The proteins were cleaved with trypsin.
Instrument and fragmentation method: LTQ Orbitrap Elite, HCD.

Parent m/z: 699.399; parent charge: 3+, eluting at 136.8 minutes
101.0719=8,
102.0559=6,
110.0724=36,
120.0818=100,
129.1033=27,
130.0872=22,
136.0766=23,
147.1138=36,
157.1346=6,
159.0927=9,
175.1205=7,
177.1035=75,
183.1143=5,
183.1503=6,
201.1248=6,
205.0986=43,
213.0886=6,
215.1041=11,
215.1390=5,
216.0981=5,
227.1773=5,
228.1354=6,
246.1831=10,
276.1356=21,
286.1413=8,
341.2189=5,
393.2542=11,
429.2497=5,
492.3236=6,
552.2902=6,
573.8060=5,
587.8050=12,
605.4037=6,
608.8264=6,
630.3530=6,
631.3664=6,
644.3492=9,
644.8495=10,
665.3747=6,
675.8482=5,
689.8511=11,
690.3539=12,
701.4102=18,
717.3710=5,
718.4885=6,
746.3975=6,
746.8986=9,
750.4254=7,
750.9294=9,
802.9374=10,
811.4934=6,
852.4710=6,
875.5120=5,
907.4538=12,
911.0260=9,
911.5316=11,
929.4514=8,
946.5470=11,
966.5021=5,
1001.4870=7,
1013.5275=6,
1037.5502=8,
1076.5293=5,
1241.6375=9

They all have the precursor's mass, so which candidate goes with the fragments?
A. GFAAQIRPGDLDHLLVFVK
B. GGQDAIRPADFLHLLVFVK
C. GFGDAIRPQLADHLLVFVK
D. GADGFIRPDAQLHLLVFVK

Answer: A, GFAAQIRPGDLDHLLVFVK. Tally of matched b and y ions: 17 for A, 11 for B, 14 for C and 13 for D.

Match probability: 0.99
Assigned peaks:
ion	m/z
y1	147.1138
y2	246.1831
y3	393.2542
y4	492.3236
y5	605.4037
y6	718.4885
y15^2+	875.5120
y16^2+	911.0260
y17^2+	946.5470
y17^3+	631.3664
b2	205.0986
b3	276.1356
b10	1013.5275
b12	1241.6375
b13^2+	689.8511
b14^2+	746.3975
b15^2+	802.9374
b16^2+	852.4710
y1-H2O	129.1033
y1-NH3	130.0872
a2	177.1035
int(LL)	227.1773
int(GDL)	286.1413
immonium Q	101.0719
immonium H	110.0724
immonium F	120.0818
b13^2+ 13C	690.3539
b14^2+ 13C	746.8986
y16^2+ 13C	911.5316